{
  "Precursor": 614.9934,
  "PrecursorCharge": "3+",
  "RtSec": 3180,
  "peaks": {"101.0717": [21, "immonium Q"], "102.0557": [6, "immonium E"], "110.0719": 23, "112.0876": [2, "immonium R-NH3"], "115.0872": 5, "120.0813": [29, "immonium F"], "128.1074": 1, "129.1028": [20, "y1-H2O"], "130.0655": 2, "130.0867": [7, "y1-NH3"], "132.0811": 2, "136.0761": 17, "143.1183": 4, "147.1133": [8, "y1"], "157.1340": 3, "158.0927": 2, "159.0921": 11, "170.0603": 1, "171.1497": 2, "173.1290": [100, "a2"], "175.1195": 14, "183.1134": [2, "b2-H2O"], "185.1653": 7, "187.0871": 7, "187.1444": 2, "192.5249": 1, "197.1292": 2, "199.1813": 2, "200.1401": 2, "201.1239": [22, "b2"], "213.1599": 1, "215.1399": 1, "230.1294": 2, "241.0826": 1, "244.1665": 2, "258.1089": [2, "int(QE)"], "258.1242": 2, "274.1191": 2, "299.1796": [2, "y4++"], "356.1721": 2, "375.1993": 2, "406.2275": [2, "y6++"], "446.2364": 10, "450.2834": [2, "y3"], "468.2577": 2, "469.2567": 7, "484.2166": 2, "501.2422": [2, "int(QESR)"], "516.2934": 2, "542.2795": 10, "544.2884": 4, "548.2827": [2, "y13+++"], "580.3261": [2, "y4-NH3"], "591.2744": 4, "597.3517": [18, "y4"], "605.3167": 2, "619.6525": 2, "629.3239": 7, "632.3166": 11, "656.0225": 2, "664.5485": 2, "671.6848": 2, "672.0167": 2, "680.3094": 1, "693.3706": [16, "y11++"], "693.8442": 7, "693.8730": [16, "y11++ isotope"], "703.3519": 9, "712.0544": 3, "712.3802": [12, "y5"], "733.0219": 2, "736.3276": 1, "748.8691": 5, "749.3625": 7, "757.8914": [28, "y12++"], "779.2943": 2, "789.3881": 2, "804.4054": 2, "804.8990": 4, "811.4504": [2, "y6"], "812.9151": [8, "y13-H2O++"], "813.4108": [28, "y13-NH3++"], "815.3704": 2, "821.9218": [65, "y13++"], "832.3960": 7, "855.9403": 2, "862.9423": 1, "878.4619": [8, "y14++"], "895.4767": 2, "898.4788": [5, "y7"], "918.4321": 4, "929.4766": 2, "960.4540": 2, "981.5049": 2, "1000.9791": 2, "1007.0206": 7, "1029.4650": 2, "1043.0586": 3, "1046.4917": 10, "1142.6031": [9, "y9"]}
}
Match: SLQESRPFSVDFFRK, probability 99%
Modifications: none
Calculated mass: 1841.9424 Da
Matched intensity: 61%
Bonds covered: 11 of 14
Source protein: U3 small nucleolar RNA-associated protein 6 homolog (UTP6, Q9NYH9)
Location: 499-513
Precursor neutral mass: 1841.958 Da
Residues whose order the peaks leave open: S5-R6, P7-F8, F13-R14

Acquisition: Species of origin: Homo sapiens. Recorded for this sample: strain: HEK293; material: cells; fraction: 09. The proteins underwent trypsin digestion. Fragmentation: HCD.